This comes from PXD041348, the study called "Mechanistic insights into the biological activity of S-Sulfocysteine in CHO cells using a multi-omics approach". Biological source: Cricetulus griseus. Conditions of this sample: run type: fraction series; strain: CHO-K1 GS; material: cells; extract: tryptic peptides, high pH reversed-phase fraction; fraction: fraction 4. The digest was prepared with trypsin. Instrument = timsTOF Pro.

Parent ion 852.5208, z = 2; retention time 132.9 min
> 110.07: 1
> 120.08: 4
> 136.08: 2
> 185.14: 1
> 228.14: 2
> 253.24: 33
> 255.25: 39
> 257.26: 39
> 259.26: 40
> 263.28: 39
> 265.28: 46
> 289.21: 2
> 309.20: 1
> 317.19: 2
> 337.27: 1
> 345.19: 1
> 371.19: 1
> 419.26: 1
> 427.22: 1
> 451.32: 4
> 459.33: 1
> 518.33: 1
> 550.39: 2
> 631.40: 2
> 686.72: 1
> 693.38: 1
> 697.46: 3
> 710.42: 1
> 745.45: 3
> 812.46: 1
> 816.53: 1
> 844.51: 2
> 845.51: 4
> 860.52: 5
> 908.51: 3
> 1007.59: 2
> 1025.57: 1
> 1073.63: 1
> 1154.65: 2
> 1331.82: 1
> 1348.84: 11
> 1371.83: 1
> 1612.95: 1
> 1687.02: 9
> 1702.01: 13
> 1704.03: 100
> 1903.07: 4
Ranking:
1. (tmtpro)-NVLNVYFVK(tmtpro) - 0.90
Chemical formula: C69[13C]14H132N14[15N]4O19
Theoretical neutral mass: 1703.0267 Da
Error: +0.2 ppm
Explained intensity: 30%
Cleavages seen: 8 of 8
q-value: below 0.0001
Source protein: Fat storage-inducing transmembrane protein 2 (Fitm2, G3I0T0)
Residues: 54-62
Precursor neutral mass: 1703.027 Da
Order taken from the database: none
Ions assigned: F immonium = 120.08 | Y immonium = 136.08 | b1 = 419.26 | y1 = 451.32 | b2 = 518.33 | y2 = 550.39 | y3 = 697.46 | b4 = 745.45 | b5 = 844.51 | y4 = 860.52 | b6 = 1007.59 | y6 = 1073.63 | b7 = 1154.65 | p = 1704.03